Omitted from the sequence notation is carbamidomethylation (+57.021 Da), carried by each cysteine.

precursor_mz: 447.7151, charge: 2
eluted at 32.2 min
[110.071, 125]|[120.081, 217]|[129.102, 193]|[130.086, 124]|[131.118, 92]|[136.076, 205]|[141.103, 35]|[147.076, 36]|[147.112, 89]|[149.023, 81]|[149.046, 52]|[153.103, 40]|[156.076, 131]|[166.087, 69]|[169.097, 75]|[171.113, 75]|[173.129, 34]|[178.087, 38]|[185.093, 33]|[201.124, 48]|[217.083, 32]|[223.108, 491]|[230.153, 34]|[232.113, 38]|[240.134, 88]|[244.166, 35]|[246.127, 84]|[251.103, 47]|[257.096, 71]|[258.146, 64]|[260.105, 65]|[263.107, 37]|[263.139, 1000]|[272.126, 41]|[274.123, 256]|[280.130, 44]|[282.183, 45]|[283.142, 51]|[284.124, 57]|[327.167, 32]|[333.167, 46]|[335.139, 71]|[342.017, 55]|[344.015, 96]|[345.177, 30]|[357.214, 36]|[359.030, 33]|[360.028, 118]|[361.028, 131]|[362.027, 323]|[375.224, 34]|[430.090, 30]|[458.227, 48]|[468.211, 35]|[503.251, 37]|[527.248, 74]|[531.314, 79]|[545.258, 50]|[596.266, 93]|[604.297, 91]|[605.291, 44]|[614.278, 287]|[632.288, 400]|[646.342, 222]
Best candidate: KEAESSPF 98%
Calculated mass: 893.4131 Da | Precursor mass error: +2.9 ppm | Share of listed intensity explained: 36% | Organism: Danio rerio | Termini: one end was not made by the enzyme | Order not fixed by the main ion series: K1-E2, A3-E4
Interpreted peaks: {"F immonium": 120.081, "y1": 166.087, "a2": 230.153, "b2-H2O": 240.134, "b2": 258.146, "y2": 263.139, "int(SSP)": 272.126, "b4": 458.227, "b5-H2O": 527.248, "b5": 545.258, "a6": 604.297, "b6-H2O": 614.278, "b6": 632.288}

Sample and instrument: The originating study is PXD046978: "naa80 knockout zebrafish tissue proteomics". Derived from Danio rerio. Tissue lysis in NP-40 buffer, reduction/alkylation, protein aggregation capture on magnetic beads, trypsin/LysC digestion, C18 desalting; nanoLC 50 cm C18, 195 min gradient, Orbitrap Exploris 480 DDA Top15 HCD. Digestion enzyme: trypsin. Fragmentation: HCD; instrument: Orbitrap Exploris 480.